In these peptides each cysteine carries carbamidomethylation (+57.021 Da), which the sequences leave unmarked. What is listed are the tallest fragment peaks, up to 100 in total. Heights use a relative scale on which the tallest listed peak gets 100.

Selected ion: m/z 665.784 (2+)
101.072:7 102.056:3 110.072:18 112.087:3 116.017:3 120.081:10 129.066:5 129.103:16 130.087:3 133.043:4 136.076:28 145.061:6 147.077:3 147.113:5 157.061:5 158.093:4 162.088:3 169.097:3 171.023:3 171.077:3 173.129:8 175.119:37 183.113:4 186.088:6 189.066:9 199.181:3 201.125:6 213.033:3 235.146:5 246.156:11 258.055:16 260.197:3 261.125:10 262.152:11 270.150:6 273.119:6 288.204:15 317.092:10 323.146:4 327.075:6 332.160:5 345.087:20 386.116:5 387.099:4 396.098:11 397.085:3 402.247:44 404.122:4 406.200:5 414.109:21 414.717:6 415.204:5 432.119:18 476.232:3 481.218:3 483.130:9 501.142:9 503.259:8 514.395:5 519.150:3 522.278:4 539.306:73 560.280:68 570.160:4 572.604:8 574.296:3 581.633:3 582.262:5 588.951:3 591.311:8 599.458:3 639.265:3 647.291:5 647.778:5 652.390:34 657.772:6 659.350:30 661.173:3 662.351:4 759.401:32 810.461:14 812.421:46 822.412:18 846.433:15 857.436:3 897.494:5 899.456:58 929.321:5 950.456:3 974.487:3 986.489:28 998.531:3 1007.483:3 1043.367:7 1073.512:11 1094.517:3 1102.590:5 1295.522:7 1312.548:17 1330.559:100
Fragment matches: 175.12: y1 +R | 288.20: y2 +I | 402.25: y3 +N | 539.31: y4 +H | 652.39: y5 +L | 812.42: y6 +C | 899.46: y7 +S | 986.49: y8 +S | 1073.51: y9 +S | 258.06: b2 +CN[-17.0265] | 345.09: b3 +S | 432.12: b4 +S | 519.15: b5 +S | 929.32: b8 +CLH | 1043.37: b9 +N | 158.09: y1-NH3 | 522.28: y4-NH3 | 327.08: b3-H2O | 414.11: b4-H2O | 501.14: b5-H2O | 661.17: b6-H2O | 133.04: a1 | 317.09: a3 | 404.12: a4 | 1330.56: parent | 110.07: immonium H | 112.09: immonium R-NH3
Best candidate: CN[-17.0265]SSSCLHNIR
ID confidence: 90%
Elemental formula: C51H83N19O19S2
Intensity explained: 52%
Bonds covered: 9 of 10
From protein: SET domain-containing protein (Tb09.211.1620, Q38DZ4)
Organism: Trypanosoma brucei
Residues whose order the peaks leave open: C1-N2

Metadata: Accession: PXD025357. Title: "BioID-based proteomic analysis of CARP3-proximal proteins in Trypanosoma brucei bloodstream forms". Sampled organism(s): Trypanosoma brucei. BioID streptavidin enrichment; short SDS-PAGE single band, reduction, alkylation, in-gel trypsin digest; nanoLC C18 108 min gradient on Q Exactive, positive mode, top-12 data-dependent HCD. Experimental condition: material: cells; time: bloodstream form. The proteins underwent trypsin digestion. For these measurements the instrument was Q Exactive. Note that fragments of known charge are reported as if singly charged.